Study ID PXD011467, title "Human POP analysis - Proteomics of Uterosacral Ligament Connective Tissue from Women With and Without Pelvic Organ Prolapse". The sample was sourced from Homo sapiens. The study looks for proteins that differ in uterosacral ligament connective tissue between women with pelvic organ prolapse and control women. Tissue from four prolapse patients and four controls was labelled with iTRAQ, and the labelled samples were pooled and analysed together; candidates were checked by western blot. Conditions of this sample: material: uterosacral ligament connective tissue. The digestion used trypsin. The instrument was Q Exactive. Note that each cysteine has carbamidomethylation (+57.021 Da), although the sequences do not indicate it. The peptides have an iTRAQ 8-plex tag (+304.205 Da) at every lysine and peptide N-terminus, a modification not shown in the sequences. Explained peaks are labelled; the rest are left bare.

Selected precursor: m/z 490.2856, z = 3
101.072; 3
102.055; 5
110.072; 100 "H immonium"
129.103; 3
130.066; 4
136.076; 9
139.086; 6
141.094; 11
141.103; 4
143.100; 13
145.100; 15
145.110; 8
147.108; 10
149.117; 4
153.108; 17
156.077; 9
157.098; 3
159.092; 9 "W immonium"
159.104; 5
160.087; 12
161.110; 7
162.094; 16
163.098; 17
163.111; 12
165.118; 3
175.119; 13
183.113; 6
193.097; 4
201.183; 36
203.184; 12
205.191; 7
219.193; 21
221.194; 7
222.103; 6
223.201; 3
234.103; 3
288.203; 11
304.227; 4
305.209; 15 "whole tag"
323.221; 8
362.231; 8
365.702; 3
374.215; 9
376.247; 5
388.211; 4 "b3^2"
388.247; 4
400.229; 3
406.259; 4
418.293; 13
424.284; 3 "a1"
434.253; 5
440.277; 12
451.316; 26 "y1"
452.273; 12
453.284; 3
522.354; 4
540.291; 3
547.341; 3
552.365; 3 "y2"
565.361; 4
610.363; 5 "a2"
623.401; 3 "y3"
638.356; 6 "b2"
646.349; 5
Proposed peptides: {"FWHAATK": "almost certain"}
Theoretical neutral mass: 1467.8448 Da; Cleavages seen: 5 of 6; From protein: Protein RER1 (RER1, O15258); Residues: 121-127; Protein's organism: Homo sapiens; Observed mass: 1467.835 Da; Residues the ladder does not order: F1-W2